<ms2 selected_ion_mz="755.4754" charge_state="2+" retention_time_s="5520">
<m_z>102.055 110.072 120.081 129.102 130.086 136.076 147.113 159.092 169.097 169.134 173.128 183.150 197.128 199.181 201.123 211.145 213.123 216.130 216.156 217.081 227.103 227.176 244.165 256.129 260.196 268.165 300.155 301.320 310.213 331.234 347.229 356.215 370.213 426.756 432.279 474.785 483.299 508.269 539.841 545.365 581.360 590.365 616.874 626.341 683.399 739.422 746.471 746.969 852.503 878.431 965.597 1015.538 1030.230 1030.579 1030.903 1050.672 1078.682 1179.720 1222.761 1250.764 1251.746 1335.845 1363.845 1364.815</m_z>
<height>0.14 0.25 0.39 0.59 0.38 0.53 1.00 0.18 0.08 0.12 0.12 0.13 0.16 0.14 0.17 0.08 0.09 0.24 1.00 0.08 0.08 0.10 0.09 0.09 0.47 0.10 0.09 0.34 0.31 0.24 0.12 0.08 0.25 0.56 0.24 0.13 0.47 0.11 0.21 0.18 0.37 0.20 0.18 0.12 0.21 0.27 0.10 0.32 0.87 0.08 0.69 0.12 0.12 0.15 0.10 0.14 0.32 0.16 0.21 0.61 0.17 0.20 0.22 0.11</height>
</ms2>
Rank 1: RNLQNLLILTAIK [99%]
Chemical formula: C68H124N20O18
Precursor error: -2.6 ppm
Explained intensity: 61%
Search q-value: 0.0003
Neutral mass: 1508.936 Da
Specificity: one end was not made by the enzyme
Stretches of unproven order: R1-N5
Ions assigned: y1 at 147.113 | b7 at 852.503 | b8 at 965.597 | b11 at 1250.764 | y1-H2O at 129.102 | b7(2+) at 426.756 | y2 at 260.196 | b8(2+) at 483.299 | y1-NH3 at 130.086 | b10-H2O(2+) at 581.360 | precursor-NH3(2+) at 746.969 | b9 at 1078.682 | b6 at 739.422 | b6(2+) at 370.213 | y4 at 432.279 | y3 at 331.234 | b12 at 1363.845 | a11 at 1222.761 | b9(2+) at 539.841 | b10(2+) at 590.365 | y12-H2O at 1335.845 | b11-H2O(2+) at 616.874 | y5 at 545.365 | b10 at 1179.720 | a9 at 1050.672 | int. LL-CO at 199.181 | b8-NH3(2+) at 474.785 | b5 at 626.341 | precursor-H2O(2+) at 746.471 | int. LL at 227.176

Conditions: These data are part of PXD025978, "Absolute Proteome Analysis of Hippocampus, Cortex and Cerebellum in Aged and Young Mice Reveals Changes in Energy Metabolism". The material is from Mus musculus. Conditions of this sample: strain: C57BL/10J; extract: SDS lysate, MED FASP LysC and trypsin digest. Digested with trypsin. Spectra from Q Exactive HF, fragmentation method HCD.